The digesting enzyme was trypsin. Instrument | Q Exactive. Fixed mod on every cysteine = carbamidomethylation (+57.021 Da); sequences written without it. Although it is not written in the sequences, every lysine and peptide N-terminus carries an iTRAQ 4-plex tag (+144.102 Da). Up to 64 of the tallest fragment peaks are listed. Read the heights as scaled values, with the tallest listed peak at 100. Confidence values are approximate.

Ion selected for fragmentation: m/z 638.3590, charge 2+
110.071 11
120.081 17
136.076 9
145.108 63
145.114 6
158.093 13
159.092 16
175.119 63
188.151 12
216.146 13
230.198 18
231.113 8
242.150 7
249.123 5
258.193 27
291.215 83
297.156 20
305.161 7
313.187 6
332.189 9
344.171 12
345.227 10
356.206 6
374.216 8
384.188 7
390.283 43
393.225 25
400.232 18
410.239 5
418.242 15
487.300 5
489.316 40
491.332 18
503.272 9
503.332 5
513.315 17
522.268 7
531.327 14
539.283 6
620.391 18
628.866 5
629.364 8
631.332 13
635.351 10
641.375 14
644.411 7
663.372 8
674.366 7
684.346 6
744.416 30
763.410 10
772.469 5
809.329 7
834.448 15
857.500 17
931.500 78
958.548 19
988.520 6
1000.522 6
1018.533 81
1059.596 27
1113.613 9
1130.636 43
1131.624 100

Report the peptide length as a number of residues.
The peptide is 10 residues long.

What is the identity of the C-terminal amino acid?
Arginine [R].

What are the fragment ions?
120.081 [immonium F] | 145.108 [tag ion] | 158.093 [y1-NH3] | 175.119 [y1] | 230.198 [a1] | 258.193 [b1] | 297.156 [int(PAQ)] | 305.161 [y2-NH3] | 313.187 [int(AQL)] | 345.227 [b2] | 384.188 [int(SPAQ)] | 393.225 [y3] | 410.239 [int(PAQL)] | 513.315 [b4] | 522.268 [y4] | 539.283 [int(PAQLE)] | 629.364 [precursor-H2O²⁺] | 635.351 [y5] | 641.375 [b5] | 763.410 [y6] | 834.448 [y7] | 931.500 [y8] | 1000.522 [y9-H2O] | 1018.533 [y9]

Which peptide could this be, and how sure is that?
LSPAQLEAFR
Estimated confidence: very strong, 99%

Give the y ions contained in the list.
y1, y3, y4, y5, y6, y7, y8 and y9.

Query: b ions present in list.
b1, b2, b4 and b5.

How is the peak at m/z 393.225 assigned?
You are looking at y3 at m/z 393.225, which corresponds to the last 3 residues (AFR), charge 1+.